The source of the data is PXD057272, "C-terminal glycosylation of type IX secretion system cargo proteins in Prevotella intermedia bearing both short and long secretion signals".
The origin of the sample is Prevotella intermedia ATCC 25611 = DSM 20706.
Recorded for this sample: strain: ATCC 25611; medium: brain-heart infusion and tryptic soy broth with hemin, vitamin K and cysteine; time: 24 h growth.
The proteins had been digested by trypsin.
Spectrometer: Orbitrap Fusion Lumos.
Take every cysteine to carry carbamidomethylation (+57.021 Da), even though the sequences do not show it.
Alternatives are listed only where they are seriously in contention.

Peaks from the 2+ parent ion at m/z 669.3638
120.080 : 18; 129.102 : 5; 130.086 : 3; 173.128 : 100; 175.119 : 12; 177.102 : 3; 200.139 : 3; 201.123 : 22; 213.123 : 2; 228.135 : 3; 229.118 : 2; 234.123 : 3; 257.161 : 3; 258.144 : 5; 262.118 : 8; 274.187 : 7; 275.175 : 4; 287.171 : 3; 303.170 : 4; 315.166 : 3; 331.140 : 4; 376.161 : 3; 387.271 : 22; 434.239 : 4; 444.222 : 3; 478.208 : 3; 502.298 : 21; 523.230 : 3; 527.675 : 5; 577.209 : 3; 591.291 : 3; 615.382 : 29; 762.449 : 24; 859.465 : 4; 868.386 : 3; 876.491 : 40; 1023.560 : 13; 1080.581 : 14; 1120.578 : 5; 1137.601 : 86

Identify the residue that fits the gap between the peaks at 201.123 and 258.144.
Taking the difference yields 57.021, in agreement with glycine (G), residue mass 57.021.

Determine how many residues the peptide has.
Number of residues: 12.

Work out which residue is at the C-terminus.
It is arginine (R).

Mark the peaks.
175.119 is y1+ +R, 274.187 is y2+ +V, 387.271 is y3+ +I, 502.298 is y4+ +D, 615.382 is y5+ +L, 762.449 is y6+ +F, 876.491 is y7+ +N, 1023.560 is y8+ +F, 1080.581 is y9+ +G, 1137.601 is y10+ +G, 201.123 is b2+ +SL, 258.144 is b3+ +G, 315.166 is b4+ +G, 257.161 is y2-NH3+, 859.465 is y7-NH3+, 1120.578 is y10-NH3+, 444.222 is b5-H2O+, 173.128 is a2+, 287.171 is a4+, 228.135 is LGG internal, 229.118 is LD internal, 234.123 is FN-CO internal, 262.118 is FN internal, 376.161 is GGFN internal, 120.080 is imm F

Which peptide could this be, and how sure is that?
1. SLGGFNFLDIVR, probability 99%

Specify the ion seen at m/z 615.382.
That peak, m/z 615.382, is y5+: the last 5 residues (LDIVR), charge 1+.

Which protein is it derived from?
Uncharacterized protein (CTI16_02665, A0AAJ3RIT0), residues 66 to 77; number of other genes with the same peptide: 5.

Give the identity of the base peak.
At m/z 173.128 the ion is a2+, which denotes the first 2 residues (SL), charge 1+, minus CO.